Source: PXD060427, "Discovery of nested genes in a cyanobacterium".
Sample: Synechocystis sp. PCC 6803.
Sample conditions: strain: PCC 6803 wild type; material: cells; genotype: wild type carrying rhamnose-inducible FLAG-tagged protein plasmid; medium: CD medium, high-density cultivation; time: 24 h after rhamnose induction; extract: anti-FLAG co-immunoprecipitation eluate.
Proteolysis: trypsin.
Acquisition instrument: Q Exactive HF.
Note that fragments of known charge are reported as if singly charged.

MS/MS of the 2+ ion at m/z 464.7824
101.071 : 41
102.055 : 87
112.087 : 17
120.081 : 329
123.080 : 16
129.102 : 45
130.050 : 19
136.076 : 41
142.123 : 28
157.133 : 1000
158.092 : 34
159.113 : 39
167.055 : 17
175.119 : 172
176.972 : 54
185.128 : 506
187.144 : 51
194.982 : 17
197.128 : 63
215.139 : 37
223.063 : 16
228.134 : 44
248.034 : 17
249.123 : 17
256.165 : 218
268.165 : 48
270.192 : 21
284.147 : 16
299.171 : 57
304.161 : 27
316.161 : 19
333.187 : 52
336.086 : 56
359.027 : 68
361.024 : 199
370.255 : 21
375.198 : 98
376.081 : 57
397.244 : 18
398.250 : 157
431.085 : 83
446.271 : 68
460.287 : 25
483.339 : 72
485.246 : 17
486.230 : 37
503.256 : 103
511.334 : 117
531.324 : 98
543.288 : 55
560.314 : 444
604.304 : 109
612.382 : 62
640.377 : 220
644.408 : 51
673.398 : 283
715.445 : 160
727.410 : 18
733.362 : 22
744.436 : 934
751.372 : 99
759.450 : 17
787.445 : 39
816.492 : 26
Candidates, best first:
  AIAINLSAR, high
Mods: none | Formula: C40H73N13O12 | Calculated monoisotopic mass: 927.5502 Da | Precursor error: +0.1 ppm | Explained intensity: 56% | Bond coverage: 6 of 8 | Protein: Slr1102 protein (slr1102, P72746) | Protein positions: 691-699 | Residues whose order the peaks leave open: A1-I2, S7-A8
Assigned peaks: 175.12 y1, 333.19 y3, 446.27 y4, 560.31 y5, 673.40 y6, 744.44 y7, 185.13 b2, 256.17 b3, 158.09 y1-17, 316.16 y3-17, 543.29 y5-17, 727.41 y7-17, 157.13 a2, 228.13 internal-IN, 299.17 internal-AIN, 112.09 imm. R-17